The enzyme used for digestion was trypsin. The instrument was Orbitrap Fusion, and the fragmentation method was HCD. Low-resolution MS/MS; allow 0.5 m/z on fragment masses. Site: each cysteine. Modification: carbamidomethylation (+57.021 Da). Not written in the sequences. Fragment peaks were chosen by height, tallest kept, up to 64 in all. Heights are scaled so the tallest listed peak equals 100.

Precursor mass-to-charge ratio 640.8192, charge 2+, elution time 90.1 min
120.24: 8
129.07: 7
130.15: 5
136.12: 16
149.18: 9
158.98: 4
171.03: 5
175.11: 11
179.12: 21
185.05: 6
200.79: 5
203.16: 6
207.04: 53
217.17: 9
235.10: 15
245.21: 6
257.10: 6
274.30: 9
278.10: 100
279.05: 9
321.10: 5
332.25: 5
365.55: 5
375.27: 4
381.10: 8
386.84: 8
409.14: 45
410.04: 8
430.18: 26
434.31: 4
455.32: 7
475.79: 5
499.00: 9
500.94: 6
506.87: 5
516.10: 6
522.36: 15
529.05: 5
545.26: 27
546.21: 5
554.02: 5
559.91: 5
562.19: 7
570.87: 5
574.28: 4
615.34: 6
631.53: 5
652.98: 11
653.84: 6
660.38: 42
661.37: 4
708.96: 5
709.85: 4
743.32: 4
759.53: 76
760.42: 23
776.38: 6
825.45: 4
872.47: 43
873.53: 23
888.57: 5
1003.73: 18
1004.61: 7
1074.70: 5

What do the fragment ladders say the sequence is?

Since the precursor at m/z 640.8192 has charge 2+, its neutral mass is 1279.624 Da.

With water plus a proton (19.018) as the starting point, the y ladder from the C-terminus reads:
y1 175.11: +156.09 = R
y2 274.30: +99.19 = V
y? 430.18: +155.88 = a gap that could be R, or G + V
y? 545.26: +115.08 = D
y? 660.38: +115.12 = D
y? 759.53: +99.15 = V
y? 872.47: +112.94 = L/I
y? 1074.70: +202.23 = a gap that could be A + M, or D + S, or T + T
Step from the final y ion to the whole peptide (MH+): 205.93 = a gap of unknown composition

The b ions, taken from the N-terminus, build up from a proton (1.007):
b? 207.04: +206.03 = a gap of unknown composition
b? 278.10: +71.06 = A
b? 409.14: +131.04 = M
b? 522.36: +113.22 = L/I

Combined: <206.03>AMLVDD<155.88>VR. These steps give only the mass of each gap. Any L could be I.

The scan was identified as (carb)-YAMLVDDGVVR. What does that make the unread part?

206.03 Da is (carb)-Y, whose residues add up to 206.069.
155.88 Da is GV, whose residues add up to 156.090.
Total: 1279.623 Da calculated, 1279.624 Da from the precursor.

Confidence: 90%
Fragment matches:
  136.12 immonium Y
  175.11 y1
  179.12 a1
  207.04 b1
  257.10 y2-NH3
  274.30 y2
  278.10 b2
  381.10 a3
  409.14 b3
  410.04 b3 isotope
  430.18 y4
  522.36 b4
  545.26 y5
  546.21 y5 isotope
  660.38 y6
  661.37 y6 isotope
  759.53 y7
  760.42 y7 isotope
  872.47 y8
  873.53 y8 isotope
  1074.70 y10